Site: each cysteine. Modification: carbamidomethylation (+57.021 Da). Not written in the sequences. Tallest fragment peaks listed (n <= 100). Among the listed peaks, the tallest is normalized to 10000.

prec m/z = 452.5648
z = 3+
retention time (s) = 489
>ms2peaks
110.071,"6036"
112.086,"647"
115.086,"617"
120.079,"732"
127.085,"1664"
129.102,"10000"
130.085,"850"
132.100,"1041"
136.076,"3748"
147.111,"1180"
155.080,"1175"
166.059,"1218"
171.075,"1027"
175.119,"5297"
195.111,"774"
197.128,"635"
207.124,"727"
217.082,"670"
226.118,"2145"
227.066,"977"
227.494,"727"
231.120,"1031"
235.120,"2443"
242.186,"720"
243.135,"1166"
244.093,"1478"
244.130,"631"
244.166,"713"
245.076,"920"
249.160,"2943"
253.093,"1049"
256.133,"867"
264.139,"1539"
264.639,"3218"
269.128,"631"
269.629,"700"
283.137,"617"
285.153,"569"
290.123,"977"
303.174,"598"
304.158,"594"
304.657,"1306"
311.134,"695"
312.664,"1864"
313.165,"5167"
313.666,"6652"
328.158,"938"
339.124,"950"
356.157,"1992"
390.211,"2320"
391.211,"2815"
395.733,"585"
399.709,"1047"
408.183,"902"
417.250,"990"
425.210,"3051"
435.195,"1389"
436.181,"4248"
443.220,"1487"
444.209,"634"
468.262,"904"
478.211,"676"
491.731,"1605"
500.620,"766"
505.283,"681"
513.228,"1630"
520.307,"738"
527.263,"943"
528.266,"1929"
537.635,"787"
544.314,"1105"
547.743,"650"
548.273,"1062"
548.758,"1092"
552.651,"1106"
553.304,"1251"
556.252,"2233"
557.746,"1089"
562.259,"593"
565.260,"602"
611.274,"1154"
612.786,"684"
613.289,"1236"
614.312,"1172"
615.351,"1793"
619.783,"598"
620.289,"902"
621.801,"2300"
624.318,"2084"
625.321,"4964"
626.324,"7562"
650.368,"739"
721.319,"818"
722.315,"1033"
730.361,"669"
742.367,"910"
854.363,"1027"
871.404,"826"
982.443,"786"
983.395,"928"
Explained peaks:
| m/z | ion |
|---|---|
| 132.100 | y1 |
| 513.228 | y4 |
| 742.367 | y6 |
| 871.404 | y7 |
| 557.746 | y9(2+) |
| 621.801 | y10(2+) |
| 242.186 | b2 |
| 243.135 | b4(2+) |
| 614.312 | b5 |
| 548.273 | b9(2+) |
| 612.786 | b10(2+) |
| 982.443 | y8-NH3 |
| 491.731 | y8-NH3(2+) |
| 548.758 | y9-H2O(2+) |
| 613.289 | y10-NH3(2+) |
| 110.071 | immonium H |
Suggested sequence: LKDQETKHDEL - 90%
Calculated monoisotopic mass: 1354.6729 Da; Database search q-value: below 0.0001; Protein: Peptidyl-prolyl cis-trans isomerase FKBP9 (FKBP9, Q2KJC8); Protein positions: 564-574; Organism: Bos taurus; Precursor neutral mass: 1354.673 Da; Order not shown by the fragments: D3-Q4, T6-K7, H8-D9

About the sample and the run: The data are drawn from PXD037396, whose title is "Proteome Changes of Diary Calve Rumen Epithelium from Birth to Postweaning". The sample under study is from Bos taurus. Experimental condition: strain: Holstein; material: rumen epithelium. Protease: trypsin. Peptides were fragmented with HCD and the spectra were recorded on Q Exactive HF.